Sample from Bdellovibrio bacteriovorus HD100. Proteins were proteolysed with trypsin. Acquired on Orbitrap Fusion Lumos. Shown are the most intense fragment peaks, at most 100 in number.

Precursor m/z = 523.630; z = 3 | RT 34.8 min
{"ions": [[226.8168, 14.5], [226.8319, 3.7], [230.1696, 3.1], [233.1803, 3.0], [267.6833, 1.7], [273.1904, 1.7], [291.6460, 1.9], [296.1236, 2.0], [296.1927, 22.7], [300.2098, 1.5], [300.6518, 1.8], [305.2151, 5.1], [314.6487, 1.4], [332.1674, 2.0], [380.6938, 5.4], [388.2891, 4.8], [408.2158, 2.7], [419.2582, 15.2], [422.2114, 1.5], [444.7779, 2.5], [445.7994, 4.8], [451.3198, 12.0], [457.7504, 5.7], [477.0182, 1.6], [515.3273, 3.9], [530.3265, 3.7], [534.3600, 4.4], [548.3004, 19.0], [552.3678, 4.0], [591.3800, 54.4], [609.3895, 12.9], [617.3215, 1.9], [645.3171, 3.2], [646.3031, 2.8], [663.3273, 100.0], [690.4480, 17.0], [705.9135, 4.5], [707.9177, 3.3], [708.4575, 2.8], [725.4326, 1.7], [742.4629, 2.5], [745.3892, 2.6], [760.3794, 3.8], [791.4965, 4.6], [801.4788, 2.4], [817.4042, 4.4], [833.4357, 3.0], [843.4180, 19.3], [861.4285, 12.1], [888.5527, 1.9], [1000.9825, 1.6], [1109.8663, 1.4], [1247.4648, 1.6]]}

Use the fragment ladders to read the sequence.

Precursor m/z = 523.630, charge = 3+, neutral mass = 1567.868 Da.

The y-ion series, read from the C-terminus, with a start of 19.018 (water plus a proton):
y1 451.3198: +432.3020 = K(+304.21)
y2 552.3678: +101.0480 = T
y3 609.3895: +57.0217 = G
y4 708.4575: +99.0680 = V
MH+ exceeds the last y ion by 860.42, corresponding to residues not identified by this step

Stepping through the b ions from the N-terminus, beginning from a proton (1.007):
b1 419.2582: +418.2509 = N with the terminal +304.21
b2 548.3004: +129.0422 = E
b3 663.3273: +115.0269 = D
b4 760.3794: +97.0521 = P
b5 861.4285: +101.0491 = T

With a calculated mass of 1567.870 Da, [TMTpro]-NEDPTVGTK[TMTpro] is the matched peptide.

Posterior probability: 99%
Peaks accounted for:
267.6833: y2-H2O++
296.1927: y3-H2O++
305.2151: tag ion
419.2582: b1
444.7779: y6-H2O++
451.3198: y1
534.3600: y2-H2O
548.3004: b2
552.3678: y2
591.3800: y3-H2O
609.3895: y3
645.3171: b3-H2O
646.3031: b3-NH3
663.3273: b3
690.4480: y4-H2O
708.4575: y4
760.3794: b4
791.4965: y5-H2O
833.4357: a5
843.4180: b5-H2O
861.4285: b5
888.5527: y6-H2O